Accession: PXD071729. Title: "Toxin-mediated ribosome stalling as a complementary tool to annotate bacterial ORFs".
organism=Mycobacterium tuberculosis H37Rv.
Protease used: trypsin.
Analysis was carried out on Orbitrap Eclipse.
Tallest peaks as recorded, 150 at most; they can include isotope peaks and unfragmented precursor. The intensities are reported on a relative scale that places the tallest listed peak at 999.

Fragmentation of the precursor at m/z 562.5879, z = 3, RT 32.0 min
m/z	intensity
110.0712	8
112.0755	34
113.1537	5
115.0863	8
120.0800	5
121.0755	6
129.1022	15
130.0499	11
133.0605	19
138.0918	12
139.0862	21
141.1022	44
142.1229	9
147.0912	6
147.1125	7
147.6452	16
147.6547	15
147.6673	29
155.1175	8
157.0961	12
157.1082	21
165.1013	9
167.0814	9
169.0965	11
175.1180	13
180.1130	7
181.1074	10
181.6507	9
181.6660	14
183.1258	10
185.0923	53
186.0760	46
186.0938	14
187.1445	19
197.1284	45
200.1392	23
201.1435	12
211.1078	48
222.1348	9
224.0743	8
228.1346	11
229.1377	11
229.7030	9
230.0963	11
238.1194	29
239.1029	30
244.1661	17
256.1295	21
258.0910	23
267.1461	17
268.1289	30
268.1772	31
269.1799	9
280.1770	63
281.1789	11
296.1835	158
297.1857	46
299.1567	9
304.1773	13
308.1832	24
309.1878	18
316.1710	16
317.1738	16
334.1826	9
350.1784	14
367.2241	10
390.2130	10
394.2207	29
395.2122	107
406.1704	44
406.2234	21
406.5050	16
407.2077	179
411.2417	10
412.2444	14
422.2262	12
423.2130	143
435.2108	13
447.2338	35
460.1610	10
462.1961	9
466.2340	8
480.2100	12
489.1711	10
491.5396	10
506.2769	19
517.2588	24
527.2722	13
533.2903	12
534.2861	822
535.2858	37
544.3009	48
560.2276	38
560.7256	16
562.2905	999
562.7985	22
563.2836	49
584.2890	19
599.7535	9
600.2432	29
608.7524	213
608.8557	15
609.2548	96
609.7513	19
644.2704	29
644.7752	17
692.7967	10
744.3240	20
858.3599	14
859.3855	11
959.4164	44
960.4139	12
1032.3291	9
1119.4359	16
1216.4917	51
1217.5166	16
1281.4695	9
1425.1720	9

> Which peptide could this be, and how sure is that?
LTSPAPC(+57.02)TNC(+57.02)HGSGAR [very high]

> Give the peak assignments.
608.7524 y11++, 609.2548 y11++ isotope, 1216.4917 y11, 197.1284 b2-H2O, 959.4164 y9, 560.2276 y10++, 447.2338 y5, 644.2704 y12++, 600.2432 y11-NH3++, 157.1082 y1-H2O, 744.3240 y7, 187.1445 a2, 609.7513 y11++ 2nd isotope, 584.2890 y6, 644.7752 y12++ isotope, 560.7256 y10++ isotope, 1119.4359 y10, 858.3599 y8, 175.1180 y1, 480.2100 y9++, 960.4139 y9 isotope, 692.7967 y13++, 390.2130 y4, 599.7535 y11-H2O++, 110.0712 imm H

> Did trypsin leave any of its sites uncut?
None present.

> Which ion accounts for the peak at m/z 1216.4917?
m/z 1216.4917 represents y11, namely the last 11 residues (PCTNCHGSGAR), charge 1+.

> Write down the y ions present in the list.
y1, y4, y5, y6, y7, y8, y9, y10, y11, y12 and y13.